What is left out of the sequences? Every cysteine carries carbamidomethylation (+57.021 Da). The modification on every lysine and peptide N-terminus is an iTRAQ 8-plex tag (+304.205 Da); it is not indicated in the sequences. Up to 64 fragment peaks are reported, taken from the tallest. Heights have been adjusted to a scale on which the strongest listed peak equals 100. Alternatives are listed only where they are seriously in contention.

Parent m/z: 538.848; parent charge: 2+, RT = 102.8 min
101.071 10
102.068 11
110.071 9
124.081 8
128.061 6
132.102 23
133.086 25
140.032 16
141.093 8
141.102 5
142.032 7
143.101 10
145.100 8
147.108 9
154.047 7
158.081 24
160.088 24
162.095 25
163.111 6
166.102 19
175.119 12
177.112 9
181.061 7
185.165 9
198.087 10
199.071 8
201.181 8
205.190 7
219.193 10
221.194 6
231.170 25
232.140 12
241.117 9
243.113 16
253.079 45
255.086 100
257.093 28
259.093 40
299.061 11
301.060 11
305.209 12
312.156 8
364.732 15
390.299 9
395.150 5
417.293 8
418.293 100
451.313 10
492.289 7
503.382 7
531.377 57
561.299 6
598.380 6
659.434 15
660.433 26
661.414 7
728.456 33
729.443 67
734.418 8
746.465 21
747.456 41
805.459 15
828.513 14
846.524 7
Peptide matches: {"LLQ[+0.9840]SVVI": "fairly confident"}
PTMs: deamidation on Q3
Elemental formula: C43[13C]7H89N10[15N]O14
Calculated monoisotopic mass: 1075.6796 Da
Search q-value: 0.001
Observed mass: 1075.681 Da
Order taken from the database: Q3-S4
Fragment annotation:
m/z 132.102: y1 +I
m/z 231.170: y2 +V
m/z 418.293: b1 +L
m/z 531.377: b2 +L
m/z 747.456: b4 +Q[+0.9840]S
m/z 846.524: b5 +V
m/z 729.443: b4-H2O
m/z 828.513: b5-H2O
m/z 390.299: a1
m/z 503.382: a2

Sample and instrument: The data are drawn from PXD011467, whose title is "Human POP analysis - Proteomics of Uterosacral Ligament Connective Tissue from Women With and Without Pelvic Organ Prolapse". Origin (species): Homo sapiens. Sample details: material: uterosacral ligament connective tissue. Digestion protease: trypsin. MS/MS acquired on Q Exactive.